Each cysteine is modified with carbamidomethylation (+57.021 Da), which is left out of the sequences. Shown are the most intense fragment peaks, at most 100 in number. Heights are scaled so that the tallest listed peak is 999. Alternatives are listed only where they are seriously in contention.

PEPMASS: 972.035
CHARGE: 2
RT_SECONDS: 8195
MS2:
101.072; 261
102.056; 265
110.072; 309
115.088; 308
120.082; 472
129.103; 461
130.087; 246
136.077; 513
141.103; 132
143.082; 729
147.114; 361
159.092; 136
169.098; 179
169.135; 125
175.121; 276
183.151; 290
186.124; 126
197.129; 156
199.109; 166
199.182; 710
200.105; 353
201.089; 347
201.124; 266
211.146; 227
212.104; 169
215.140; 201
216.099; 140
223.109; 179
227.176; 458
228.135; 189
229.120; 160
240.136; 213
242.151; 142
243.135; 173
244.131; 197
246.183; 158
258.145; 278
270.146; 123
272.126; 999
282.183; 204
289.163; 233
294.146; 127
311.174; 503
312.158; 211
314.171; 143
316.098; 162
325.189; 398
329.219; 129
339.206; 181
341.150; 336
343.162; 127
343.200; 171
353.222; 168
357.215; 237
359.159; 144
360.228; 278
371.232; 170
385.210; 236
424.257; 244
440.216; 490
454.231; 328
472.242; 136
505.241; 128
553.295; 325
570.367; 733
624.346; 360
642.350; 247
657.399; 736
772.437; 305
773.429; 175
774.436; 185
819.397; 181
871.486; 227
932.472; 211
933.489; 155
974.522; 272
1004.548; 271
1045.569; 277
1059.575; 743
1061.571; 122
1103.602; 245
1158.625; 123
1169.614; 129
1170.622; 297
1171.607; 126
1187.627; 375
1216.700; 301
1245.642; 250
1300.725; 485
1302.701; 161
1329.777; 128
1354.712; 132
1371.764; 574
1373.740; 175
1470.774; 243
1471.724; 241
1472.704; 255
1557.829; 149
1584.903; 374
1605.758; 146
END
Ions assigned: {"147.114": "y1", "246.183": "y2", "360.228": "y3", "570.367": "y5", "657.399": "y6", "772.437": "y7", "871.486": "y8", "1059.575": "y10", "1187.627": "y11", "1300.725": "y12", "1371.764": "y13", "143.082": "b2", "272.126": "b3", "385.210": "b4", "472.242": "b5", "642.350": "b7", "129.103": "y1-18", "130.087": "y1-17", "343.200": "y3-17", "1169.614": "y11-18", "1354.712": "y13-17", "454.231": "b5-18", "553.295": "b6-18", "624.346": "b7-18", "115.088": "a2", "244.131": "a3", "357.215": "a4", "240.136": "internal SVA-18", "258.145": "internal SVA", "314.171": "internal AEL", "325.189": "internal PLN", "371.232": "internal LSVA", "424.257": "internal PLNV", "101.072": "immonium Q", "102.056": "immonium E", "1170.622": "y11-18 iso1"}
Best match: AAELSVALQSTVDSPLNVK selected as M+1
How sure: 0.90
Could also be: none in contention
Monoisotopic mass: 1941.0419 Da; Intensity explained: 46%; Backbone bonds with an ion: 15 of 18; Measured neutral mass: 1942.055 Da (M+1 peak)

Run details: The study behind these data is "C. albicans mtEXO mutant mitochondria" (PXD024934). Sample species: Candida albicans. Experimental condition: material: isolated mitochondria; extract: FASP trypsin digest. Proteolysis: trypsin. Measured on LTQ Orbitrap Elite (HCD).